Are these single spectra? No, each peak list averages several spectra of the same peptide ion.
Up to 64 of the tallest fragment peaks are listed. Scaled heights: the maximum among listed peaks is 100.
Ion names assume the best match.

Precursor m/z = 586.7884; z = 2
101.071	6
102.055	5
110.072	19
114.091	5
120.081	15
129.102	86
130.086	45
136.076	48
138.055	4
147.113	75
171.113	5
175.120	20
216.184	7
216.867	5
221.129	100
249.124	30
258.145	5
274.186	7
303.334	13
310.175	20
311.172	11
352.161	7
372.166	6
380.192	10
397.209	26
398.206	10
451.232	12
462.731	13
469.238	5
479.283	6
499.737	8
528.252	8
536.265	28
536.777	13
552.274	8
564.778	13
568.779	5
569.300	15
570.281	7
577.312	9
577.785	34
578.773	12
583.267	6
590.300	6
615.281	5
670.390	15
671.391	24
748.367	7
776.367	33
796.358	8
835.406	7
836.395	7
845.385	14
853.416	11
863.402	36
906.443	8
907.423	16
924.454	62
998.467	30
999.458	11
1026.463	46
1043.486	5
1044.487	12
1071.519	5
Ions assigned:
* 147.113 = y1
* 310.175 = y2
* 397.209 = y3
* 583.267 = y5
* 853.416 = y7
* 924.454 = y8
* 462.731 = y8 2+
* 1071.519 = y9
* 536.265 = y9 2+
* 249.124 = b2
* 590.300 = b5
* 776.367 = b7
* 863.402 = b8
* 1026.463 = b9
* 129.102 = y1-H2O
* 130.086 = y1-NH3
* 835.406 = y7-H2O
* 836.395 = y7-NH3
* 906.443 = y8-H2O
* 907.423 = y8-NH3
* 845.385 = b8-H2O
* 221.129 = a2
* 748.367 = a7
* 998.467 = a9
* 577.785 = prec-H2O 2+
* 102.055 = imm. E
* 120.081 = imm. F
* 136.076 = imm. Y
* 398.206 = y3 13C
* 999.458 = a9 13C
Sequence: TFANRGESYK, probability 99%
Mods: none
Molecular formula: C51H77N15O17
Bond coverage: 7 of 9
Species: Escherichia coli
Residues whose order the peaks leave open: N4-R5, G6-E7

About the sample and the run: This sample is of Escherichia coli origin. MS/MS fragmentation: HCD.